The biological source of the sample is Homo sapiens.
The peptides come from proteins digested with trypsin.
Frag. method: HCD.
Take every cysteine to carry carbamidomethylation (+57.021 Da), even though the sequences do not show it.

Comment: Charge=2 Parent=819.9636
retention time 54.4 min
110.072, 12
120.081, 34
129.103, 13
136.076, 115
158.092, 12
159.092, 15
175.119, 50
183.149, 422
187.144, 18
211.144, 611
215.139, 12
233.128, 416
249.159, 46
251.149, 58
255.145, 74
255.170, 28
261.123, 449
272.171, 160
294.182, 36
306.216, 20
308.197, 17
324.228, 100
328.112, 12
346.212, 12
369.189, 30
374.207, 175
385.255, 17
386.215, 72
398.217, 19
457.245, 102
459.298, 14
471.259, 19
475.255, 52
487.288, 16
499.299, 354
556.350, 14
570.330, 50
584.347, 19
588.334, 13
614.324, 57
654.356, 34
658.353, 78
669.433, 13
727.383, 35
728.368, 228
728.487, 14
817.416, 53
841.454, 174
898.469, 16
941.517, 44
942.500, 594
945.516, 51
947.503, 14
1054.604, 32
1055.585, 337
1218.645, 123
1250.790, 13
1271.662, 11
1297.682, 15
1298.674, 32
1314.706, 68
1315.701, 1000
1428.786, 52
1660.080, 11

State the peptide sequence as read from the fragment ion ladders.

Precursor record: m/z 819.9636 | charge 2+ | neutral mass 1637.913 Da.

y ladder (C-terminus first), start = water + proton (19.018):
y1 175.119: +156.101 = R
y2 272.171: +97.052 = P
y3 386.215: +114.044 = N
y4 499.299: +113.084 = L/I
y5 614.324: +115.025 = perhaps D
y6 728.368: +114.044 = N
y7 841.454: +113.086 = L/I
y8 942.500: +101.046 = T
y9 1055.585: +113.085 = L/I
y10 1218.645: +163.060 = Y
y11 1315.701: +97.056 = P
y12 1428.786: +113.085 = L/I
Between the last y ion and the whole peptide (MH+): 210.13 = possibly L/I + P

b ladder from the N-terminus, baseline proton = 1.007:
b2 211.144: +210.137 = possibly L/I + P
b3 324.228: +113.084 = L/I
b5 584.347: +260.119 = possibly L/I + M(+15.99), or P + Y

The steps fix <210.137>LPYLTLN<115.025>LNPR, where a mass stands for residues that they leave open. L is written for L/I.

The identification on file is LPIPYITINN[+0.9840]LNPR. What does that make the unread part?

210.137 Da is LP, whose residues add up to 210.137.
115.025 Da is N[+0.9840], whose residues add up to 115.027.
Whole peptide: calculated 1637.914 Da, measured 1637.913.

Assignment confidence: confident
Annotation: 136.08 imm(Y); 158.09 y1-17; 175.12 y1; 183.15 a2; 187.14 internal IT-28; 211.14 b2; 215.14 internal IT; 233.13 internal PY-28; 255.15 y2-17; 261.12 internal PY; 272.17 y2; 306.22 b3-18; 308.20 internal PIP; 324.23 b3; 369.19 y3-17; 374.21 internal IPY; 386.22 y3; 471.26 internal PIPY; 475.26 internal PYIT; 487.29 internal IPYI; 499.30 y4; 556.35 a5; 584.35 b5; 614.32 y5; 658.35 y11^2; 728.37 y6; 841.45 y7; 942.50 y8; 1055.59 y9; 1218.65 y10; 1297.68 y11-18; 1298.67 y11-17; 1315.70 y11; 1428.79 y12